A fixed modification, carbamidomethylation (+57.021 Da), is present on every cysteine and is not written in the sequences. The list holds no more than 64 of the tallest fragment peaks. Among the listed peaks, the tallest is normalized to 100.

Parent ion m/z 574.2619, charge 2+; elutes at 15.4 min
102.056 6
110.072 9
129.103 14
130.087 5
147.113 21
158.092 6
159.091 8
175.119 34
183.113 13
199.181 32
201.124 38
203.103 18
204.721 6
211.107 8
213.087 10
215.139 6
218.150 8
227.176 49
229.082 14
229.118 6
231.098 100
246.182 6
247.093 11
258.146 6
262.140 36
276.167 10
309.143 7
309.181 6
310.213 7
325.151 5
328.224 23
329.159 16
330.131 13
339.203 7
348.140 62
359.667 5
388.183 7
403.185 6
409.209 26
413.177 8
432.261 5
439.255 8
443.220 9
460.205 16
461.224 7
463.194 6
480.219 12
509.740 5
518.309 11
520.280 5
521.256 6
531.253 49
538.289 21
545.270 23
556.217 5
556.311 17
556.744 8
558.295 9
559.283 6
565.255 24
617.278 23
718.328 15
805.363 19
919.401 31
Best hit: EVNSTHW[+31.9898]SR
Confidence: 90%
Modified residues: dioxidation on W7
Share of listed intensity explained: 28%
Bond coverage: 7 of 8
Protein: Titin (TTN, Q8WZ42)
Species: Homo sapiens
Precursor neutral mass: 1146.509 Da
Residues the ladder does not order: W7-S8
Labelled peaks:
- a1, 102.056
- imm H, 110.072
- y1-NH3, 158.092
- imm W, 159.091
- y1, 175.119
- a2, 201.124
- b2-H2O, 211.107
- b2, 229.118
- y4++, 309.143
- b3-H2O, 325.151
- y5++, 359.667
- y6++, 403.185
- y7++, 460.205
- y3-NH3, 463.194
- y3, 480.219
- y8++, 509.740
- parent-H2O++, 565.255
- y4, 617.278
- y5, 718.328
- y6, 805.363
- y7, 919.401

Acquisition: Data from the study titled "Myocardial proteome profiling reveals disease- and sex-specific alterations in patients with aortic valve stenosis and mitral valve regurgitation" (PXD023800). Organism(s): Homo sapiens. Experimental condition: run type: pooled QC; method: Q Exactive HF-X, label-free data-dependent acquisition, unfractionated. Protein cleavage by trypsin. Spectra were acquired by HCD fragmentation.